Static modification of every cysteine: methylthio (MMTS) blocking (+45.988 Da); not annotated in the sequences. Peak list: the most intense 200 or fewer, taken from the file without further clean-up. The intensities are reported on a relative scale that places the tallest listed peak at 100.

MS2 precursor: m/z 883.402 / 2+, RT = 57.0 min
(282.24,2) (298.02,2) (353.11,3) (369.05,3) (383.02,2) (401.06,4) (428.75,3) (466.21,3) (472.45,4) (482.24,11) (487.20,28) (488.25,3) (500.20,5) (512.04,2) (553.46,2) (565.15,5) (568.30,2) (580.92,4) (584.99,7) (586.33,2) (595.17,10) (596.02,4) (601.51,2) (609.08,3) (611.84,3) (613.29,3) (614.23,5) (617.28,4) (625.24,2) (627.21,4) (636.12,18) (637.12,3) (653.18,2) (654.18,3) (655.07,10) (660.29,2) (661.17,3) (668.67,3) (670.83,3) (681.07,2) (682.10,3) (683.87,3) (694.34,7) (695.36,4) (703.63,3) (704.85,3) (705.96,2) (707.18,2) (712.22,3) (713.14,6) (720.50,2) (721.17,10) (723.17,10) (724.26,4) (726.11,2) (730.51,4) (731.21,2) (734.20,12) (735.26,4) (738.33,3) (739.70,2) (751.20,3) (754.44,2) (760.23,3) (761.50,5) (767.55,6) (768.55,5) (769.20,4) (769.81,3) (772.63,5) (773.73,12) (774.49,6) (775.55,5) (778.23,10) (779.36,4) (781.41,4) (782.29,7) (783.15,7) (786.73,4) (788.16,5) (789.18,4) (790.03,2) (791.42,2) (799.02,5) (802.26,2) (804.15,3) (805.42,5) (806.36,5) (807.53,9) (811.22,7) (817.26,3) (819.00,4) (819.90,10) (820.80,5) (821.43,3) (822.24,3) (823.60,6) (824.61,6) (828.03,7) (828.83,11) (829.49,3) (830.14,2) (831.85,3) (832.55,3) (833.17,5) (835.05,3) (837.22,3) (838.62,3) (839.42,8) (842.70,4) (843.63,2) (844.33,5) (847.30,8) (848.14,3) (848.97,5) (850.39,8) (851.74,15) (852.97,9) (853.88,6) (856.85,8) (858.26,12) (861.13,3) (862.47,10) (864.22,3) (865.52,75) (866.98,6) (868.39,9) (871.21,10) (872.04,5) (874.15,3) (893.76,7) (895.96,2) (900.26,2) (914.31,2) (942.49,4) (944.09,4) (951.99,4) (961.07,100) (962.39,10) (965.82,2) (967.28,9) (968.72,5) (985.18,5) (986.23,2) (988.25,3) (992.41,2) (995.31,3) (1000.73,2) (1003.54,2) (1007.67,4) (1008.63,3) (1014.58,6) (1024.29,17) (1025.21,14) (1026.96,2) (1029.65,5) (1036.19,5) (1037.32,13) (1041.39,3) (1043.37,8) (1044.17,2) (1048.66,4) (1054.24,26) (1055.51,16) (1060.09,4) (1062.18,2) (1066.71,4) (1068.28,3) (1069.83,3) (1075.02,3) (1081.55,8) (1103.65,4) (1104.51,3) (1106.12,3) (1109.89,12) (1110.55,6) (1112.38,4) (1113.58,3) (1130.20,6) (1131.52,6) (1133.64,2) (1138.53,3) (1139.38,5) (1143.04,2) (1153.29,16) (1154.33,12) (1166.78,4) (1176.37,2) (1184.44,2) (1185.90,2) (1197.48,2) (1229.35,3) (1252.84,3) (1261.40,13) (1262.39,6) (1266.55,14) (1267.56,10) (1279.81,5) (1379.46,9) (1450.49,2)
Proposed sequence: ESVAIIVSDESCPNEK, 0.99
Molecular formula: C72H120N18O29S2; Intensity explained: 21%; Bonds covered: 9 of 15; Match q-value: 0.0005; Protein: Transitional endoplasmic reticulum ATPase homolog 1 (cdc-48.1, P54811); Location: 72-87; Measured neutral mass: 1764.789 Da
Peak annotations: 487.20 -> y4+; 636.12 -> y5+; 723.17 -> y6+; 967.28 -> y8+; 1054.24 -> y9+; 1153.29 -> y10+; 1266.55 -> y11+; 1379.46 -> y12+; 500.20 -> b5+; 613.29 -> b6+; 914.31 -> b9+; 1043.37 -> b10+; 1037.32 -> y9-NH3+; 298.02 -> b3-H2O+; 369.05 -> b4-H2O+; 482.24 -> b5-H2O+; 595.17 -> b6-H2O+; 694.34 -> b7-H2O+; 1261.40 -> b12-H2O+; 488.25 -> y4+ isotope; 596.02 -> b6-H2O+ isotope; 637.12 -> y5+ isotope; 695.36 -> b7-H2O+ isotope; 724.26 -> y6+ isotope; 1044.17 -> b10+ isotope; 1154.33 -> y10+ isotope; 1262.39 -> b12-H2O+ isotope; 1267.56 -> y11+ isotope

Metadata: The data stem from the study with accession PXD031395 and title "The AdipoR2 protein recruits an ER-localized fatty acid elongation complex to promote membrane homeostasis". Species in the dataset: Caenorhabditis elegans and Homo sapiens. The sample: material: whole worms; extract: anti-HA immunoprecipitate; method: Orbitrap Fusion, CID ion trap. Peptides were generated by digestion with trypsin. The technique used to fragment the peptides was CID. Expect fragment mass errors of up to 0.5 m/z.